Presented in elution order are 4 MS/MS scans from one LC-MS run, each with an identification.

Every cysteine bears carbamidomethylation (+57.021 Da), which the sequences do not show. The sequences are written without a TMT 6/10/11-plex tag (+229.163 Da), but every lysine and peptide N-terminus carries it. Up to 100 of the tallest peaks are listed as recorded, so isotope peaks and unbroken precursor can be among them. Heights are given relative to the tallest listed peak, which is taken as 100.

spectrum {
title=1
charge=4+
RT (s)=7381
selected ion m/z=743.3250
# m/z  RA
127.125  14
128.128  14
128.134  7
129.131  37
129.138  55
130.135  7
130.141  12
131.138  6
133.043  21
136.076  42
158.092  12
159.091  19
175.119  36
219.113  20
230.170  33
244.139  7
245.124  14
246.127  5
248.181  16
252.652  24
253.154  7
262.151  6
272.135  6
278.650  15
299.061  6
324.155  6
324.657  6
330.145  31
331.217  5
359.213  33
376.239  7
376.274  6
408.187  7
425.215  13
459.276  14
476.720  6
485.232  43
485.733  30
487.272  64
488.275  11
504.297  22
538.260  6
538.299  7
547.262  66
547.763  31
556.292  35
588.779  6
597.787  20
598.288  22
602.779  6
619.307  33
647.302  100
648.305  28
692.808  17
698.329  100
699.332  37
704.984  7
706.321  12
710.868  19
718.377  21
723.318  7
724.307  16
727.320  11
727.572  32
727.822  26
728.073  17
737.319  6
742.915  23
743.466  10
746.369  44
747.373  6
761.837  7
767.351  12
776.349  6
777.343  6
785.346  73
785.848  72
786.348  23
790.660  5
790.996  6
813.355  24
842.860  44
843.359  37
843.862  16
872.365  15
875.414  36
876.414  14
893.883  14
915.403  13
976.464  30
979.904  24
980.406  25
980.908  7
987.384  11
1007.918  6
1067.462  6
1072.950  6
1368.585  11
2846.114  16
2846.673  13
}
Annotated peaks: 175.119 -> y1; 262.151 -> y2; 425.215 -> y3; 538.299 -> y4; 698.329 -> y5; 813.355 -> y6; 485.232 -> y7(2+); 692.808 -> y10(2+); 785.346 -> y12(2+); 842.860 -> y13(2+); 359.213 -> b1; 487.272 -> b2; 647.302 -> b3; 746.369 -> b4; 875.414 -> b5; 158.092 -> y1-17; 244.139 -> y2-18; 245.124 -> y2-17; 408.187 -> y3-17; 476.720 -> y7-17(2+); 1067.462 -> y8-17; 776.349 -> y12-18(2+); 331.217 -> a1; 459.276 -> a2; 619.307 -> a3; 718.377 -> a4; 727.320 -> precursor-64(4+); 272.135 -> internal DR; 133.043 -> immonium C(cam); 136.076 -> immonium Y; 159.091 -> immonium W; 230.170 -> whole tag; 127.125 -> tag reporter; 128.128 -> tag reporter; 128.134 -> tag reporter; 129.131 -> tag reporter; 129.138 -> tag reporter; 130.135 -> tag reporter; 130.141 -> tag reporter; 131.138 -> tag reporter; 246.127 -> y2-17 isotope; 485.733 -> y7(2+) isotope; 488.275 -> b2 isotope; 648.305 -> b3 isotope; 699.332 -> y5 isotope; 727.572 -> precursor-64(4+) isotope; 727.822 -> precursor-64(4+) 2nd isotope; 728.073 -> precursor-64(4+) 3rd isotope; 747.373 -> b4 isotope; 785.848 -> y12(2+) isotope; 786.348 -> y12(2+) 2nd isotope; 843.359 -> y13(2+) isotope; 843.862 -> y13(2+) 2nd isotope; 876.414 -> b5 isotope
Top hit: EQCVEM(ox)YTDGQWNDRN(deam)CLYSR
Match probability: 99%
Chemical formula: C120[13C]4H185N34[15N]O44S3
Precursor error: +4.3 ppm
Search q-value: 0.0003

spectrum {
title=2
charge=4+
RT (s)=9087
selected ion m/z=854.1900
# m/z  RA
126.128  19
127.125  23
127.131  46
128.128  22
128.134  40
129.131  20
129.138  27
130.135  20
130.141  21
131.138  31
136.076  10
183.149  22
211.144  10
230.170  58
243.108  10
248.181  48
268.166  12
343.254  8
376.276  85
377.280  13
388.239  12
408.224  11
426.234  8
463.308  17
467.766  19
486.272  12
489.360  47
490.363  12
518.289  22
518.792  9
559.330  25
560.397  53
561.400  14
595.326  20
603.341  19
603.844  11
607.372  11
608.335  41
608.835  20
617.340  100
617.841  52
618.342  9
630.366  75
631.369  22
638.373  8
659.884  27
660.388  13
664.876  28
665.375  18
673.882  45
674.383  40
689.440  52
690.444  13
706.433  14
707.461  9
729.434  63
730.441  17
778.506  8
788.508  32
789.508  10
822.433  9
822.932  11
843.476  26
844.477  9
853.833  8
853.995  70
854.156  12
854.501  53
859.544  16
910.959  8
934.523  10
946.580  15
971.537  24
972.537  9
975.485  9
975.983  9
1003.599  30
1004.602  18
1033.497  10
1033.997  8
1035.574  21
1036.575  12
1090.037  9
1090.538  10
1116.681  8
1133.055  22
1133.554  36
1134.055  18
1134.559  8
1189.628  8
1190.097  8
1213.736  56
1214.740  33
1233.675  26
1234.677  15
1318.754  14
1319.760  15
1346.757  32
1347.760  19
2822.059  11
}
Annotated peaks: 376.276 -> y1; 489.360 -> y2; 560.397 -> y3; 707.461 -> y4; 778.506 -> y5; 343.254 -> b1; 559.330 -> b3; 630.366 -> b4; 729.434 -> b5; 843.476 -> b6; 971.537 -> b7; 230.170 -> whole tag; 126.128 -> tag reporter; 127.125 -> tag reporter; 127.131 -> tag reporter; 128.128 -> tag reporter; 128.134 -> tag reporter; 129.131 -> tag reporter; 129.138 -> tag reporter; 130.135 -> tag reporter; 130.141 -> tag reporter; 131.138 -> tag reporter; 377.280 -> y1 isotope; 490.363 -> y2 isotope; 561.400 -> y3 isotope; 631.369 -> b4 isotope; 730.441 -> b5 isotope; 844.477 -> b6 isotope; 972.537 -> b7 isotope
Top hit: ISEAVNQISLDECM(ox)EQRQEEAFALK picked at isotope +1
Match probability: 85%
Other candidates: none of these (15%)
Chemical formula: C139[13C]8H240N36[15N]2O50S2
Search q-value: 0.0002

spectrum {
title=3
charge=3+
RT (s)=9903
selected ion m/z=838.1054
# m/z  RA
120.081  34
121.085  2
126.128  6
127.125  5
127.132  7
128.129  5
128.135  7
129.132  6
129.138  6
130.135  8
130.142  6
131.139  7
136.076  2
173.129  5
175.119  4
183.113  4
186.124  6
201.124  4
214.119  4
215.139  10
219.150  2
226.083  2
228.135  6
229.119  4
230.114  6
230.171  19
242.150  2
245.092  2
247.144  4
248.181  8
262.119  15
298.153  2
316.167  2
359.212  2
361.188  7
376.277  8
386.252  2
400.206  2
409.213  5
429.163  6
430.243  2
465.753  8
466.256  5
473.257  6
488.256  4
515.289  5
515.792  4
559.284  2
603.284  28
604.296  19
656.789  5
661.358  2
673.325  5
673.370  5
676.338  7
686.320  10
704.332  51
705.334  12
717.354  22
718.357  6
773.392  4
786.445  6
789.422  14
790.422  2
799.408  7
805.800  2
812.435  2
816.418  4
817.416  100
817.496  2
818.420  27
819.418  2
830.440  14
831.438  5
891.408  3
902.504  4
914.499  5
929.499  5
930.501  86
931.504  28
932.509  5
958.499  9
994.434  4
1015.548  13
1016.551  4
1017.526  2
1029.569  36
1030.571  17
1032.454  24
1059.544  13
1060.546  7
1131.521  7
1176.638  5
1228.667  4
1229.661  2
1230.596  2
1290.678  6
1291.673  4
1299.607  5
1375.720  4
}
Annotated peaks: 175.119 -> y1; 359.212 -> b1; 488.256 -> b2; 603.284 -> b3; 704.332 -> b4; 817.416 -> b5; 930.501 -> b6; 1029.569 -> b7; 1176.638 -> b8; 1290.678 -> b9; 430.243 -> y4-64; 559.284 -> y5-64; 717.354 -> y7-64; 830.440 -> y8-64; 958.499 -> y9-64; 1059.544 -> y10-64; 686.320 -> b4-18; 799.408 -> b5-18; 676.338 -> a4; 789.422 -> a5; 902.504 -> a6; 173.129 -> internal VT-28; 183.113 -> internal VT-18; 186.124 -> internal NV-28; 201.124 -> internal VT; 214.119 -> internal NV; 215.139 -> internal TI; 219.150 -> internal VF-28; 230.114 -> internal TQ; 242.150 -> internal QL; 247.144 -> internal VF; 262.119 -> internal FN; 361.188 -> internal VFN; 120.081 -> immonium F; 230.171 -> whole tag; 126.128 -> tag reporter; 127.125 -> tag reporter; 127.132 -> tag reporter; 128.129 -> tag reporter; 128.135 -> tag reporter; 129.132 -> tag reporter; 129.138 -> tag reporter; 130.135 -> tag reporter; 130.142 -> tag reporter; 131.139 -> tag reporter; 121.085 -> immonium F isotope; 705.334 -> b4 isotope; 718.357 -> y7-64 isotope; 790.422 -> a5 isotope; 818.420 -> b5 isotope; 819.418 -> b5 2nd isotope; 831.438 -> y8-64 isotope; 931.504 -> b6 isotope; 932.509 -> b6 2nd isotope; 1030.571 -> b7 isotope; 1060.546 -> y10-64 isotope; 1291.673 -> b9 isotope
Top hit: EEDTILVFNVTQLGTEATM(ox)R
Match probability: 90%
Chemical formula: C105[13C]4H179N26[15N]O38S
Precursor error: +8.5 ppm
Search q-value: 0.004

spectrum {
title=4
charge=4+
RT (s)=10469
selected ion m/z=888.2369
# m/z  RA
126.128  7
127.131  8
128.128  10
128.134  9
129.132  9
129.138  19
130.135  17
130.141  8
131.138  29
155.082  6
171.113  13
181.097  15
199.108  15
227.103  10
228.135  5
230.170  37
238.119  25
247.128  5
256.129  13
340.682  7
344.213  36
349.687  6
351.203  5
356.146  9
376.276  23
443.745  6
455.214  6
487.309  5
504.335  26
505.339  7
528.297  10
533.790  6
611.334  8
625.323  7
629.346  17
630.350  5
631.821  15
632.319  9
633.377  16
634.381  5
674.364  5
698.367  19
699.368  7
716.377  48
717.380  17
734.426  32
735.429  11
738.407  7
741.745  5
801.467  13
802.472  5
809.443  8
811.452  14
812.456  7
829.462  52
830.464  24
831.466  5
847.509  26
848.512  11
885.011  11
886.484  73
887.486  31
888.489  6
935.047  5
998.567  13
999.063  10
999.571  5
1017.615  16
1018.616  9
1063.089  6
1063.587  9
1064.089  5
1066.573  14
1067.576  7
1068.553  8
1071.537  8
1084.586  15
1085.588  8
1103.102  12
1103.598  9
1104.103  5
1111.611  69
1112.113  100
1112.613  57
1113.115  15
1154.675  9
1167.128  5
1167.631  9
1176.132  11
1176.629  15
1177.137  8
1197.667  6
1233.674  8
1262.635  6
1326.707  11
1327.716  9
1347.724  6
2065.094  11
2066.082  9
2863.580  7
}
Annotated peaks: 376.276 -> y1; 504.335 -> y2; 633.377 -> y3; 734.426 -> y4; 847.509 -> y5; 1017.615 -> y7; 1154.675 -> y8; 998.567 -> y15(2+); 1063.089 -> y16(2+); 1111.611 -> y17(2+); 1176.132 -> y18(2+); 344.213 -> b1; 528.297 -> b3; 629.346 -> b4; 716.377 -> b5; 829.462 -> b6; 886.484 -> b7; 1084.586 -> b9; 1197.667 -> b10; 1326.707 -> b11; 487.309 -> y2-17; 1103.102 -> y17-17(2+); 1167.128 -> y18-18(2+); 1167.631 -> y18-17(2+); 611.334 -> b4-18; 698.367 -> b5-18; 811.452 -> b6-18; 1066.573 -> b9-18; 801.467 -> a6; 155.082 -> internal GP; 171.113 -> internal LG; 181.097 -> internal PT-18; 199.108 -> internal PT; 227.103 -> internal EP; 238.119 -> internal GPT-18; 256.129 -> internal GPT; 356.146 -> internal EPE; 455.214 -> internal PEEV; 230.170 -> whole tag; 126.128 -> tag reporter; 127.131 -> tag reporter; 128.128 -> tag reporter; 128.134 -> tag reporter; 129.132 -> tag reporter; 129.138 -> tag reporter; 130.135 -> tag reporter; 130.141 -> tag reporter; 131.138 -> tag reporter; 505.339 -> y2 isotope; 630.350 -> b4 isotope; 634.381 -> y3 isotope; 699.368 -> b5-18 isotope; 717.380 -> b5 isotope; 735.429 -> y4 isotope; 802.472 -> a6 isotope; 812.456 -> b6-18 isotope; 830.464 -> b6 isotope; 831.466 -> b6 2nd isotope; 848.512 -> y5 isotope; 887.486 -> b7 isotope; 888.489 -> b7 2nd isotope; 999.063 -> y15(2+) isotope; 999.571 -> y15(2+) 2nd isotope; 1018.616 -> y7 isotope; 1063.587 -> y16(2+) isotope; 1064.089 -> y16(2+) 2nd isotope; 1067.576 -> b9-18 isotope; 1085.588 -> b9 isotope; 1103.598 -> y17-17(2+) isotope; 1104.103 -> y17-17(2+) 2nd isotope; 1112.113 -> y17(2+) isotope; 1112.613 -> y17(2+) 2nd isotope; 1113.115 -> y17(2+) 3rd isotope; 1176.629 -> y18(2+) isotope; 1177.137 -> y18(2+) 2nd isotope; 1327.716 -> b11 isotope
Top hit: NPSTSLGPTLEPEEVVNRLMHGILTEQK picked at isotope +2
Match probability: 99%
Chemical formula: C149[13C]8H261N39[15N]2O49S
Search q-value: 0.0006

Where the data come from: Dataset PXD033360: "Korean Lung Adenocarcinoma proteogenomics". Taxon: Homo sapiens. The sample: material: lung tissue; clinical group: never-smoker lung adenocarcinoma without EGFR or ALK alteration; extract: tryptic peptides, high-pH reversed-phase fraction, global proteome; fraction: 11. The protease here was trypsin. Peptides were fragmented with HCD and the spectra were recorded on Q Exactive.